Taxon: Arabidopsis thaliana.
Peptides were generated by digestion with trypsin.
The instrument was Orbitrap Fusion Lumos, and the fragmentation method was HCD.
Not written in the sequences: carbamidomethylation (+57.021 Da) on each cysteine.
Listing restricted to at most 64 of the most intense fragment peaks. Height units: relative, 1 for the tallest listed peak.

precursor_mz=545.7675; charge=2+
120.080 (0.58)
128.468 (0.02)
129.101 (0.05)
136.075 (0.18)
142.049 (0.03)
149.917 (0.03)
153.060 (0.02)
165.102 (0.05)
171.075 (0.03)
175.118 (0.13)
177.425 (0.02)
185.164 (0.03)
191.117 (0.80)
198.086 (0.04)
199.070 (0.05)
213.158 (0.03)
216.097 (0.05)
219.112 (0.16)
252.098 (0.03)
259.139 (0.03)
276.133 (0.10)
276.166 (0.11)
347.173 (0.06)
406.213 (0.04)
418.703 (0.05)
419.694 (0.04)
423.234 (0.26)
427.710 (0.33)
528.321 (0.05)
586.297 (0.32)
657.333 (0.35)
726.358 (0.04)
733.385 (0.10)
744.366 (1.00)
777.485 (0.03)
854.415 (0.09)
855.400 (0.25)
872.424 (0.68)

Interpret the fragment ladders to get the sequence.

Precursor neutral mass is 1089.520 Da (m/z 545.7675, charge state 2+).

y ladder, starting at 19.018 for water plus a proton, read from the C-terminus:
y1 175.118: +156.100 = R
y2 276.166: +101.048 = T
y3 423.234: +147.068 = F
y4 586.297: +163.063 = Y
y5 657.333: +71.036 = A
y6 744.366: +87.033 = S
y7 872.424: +128.058 = Q
Interval from the last y ion to the full peptide (MH+): 218.10 = possibly A + F (order not shown)

Start at 1.007 (a proton) and follow the b series from the N-terminus:
b2 219.112: +218.105 = possibly A + F (order not shown)
b3 347.173: +128.061 = Q

These steps get as far as <218.105>QSAYFTR, leaving the gaps open.

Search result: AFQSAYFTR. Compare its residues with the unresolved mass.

AF weighs 218.106, for the gap of 218.105.
Peptide mass: 1089.524 Da (calculated).

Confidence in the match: 0.99
Peak identities:
744.366 y6
191.117 a2
872.424 y7
120.080 immonium F
657.333 y5
427.710 y7-H2O^2+
586.297 y4
423.234 y3
855.400 y7-NH3
136.075 immonium Y
219.112 b2
175.118 y1
276.166 y2
276.133 internal-FQ
854.415 y7-H2O
347.173 b3
216.097 internal-QS
726.358 y6-H2O
198.086 internal-QS-H2O
259.139 y2-NH3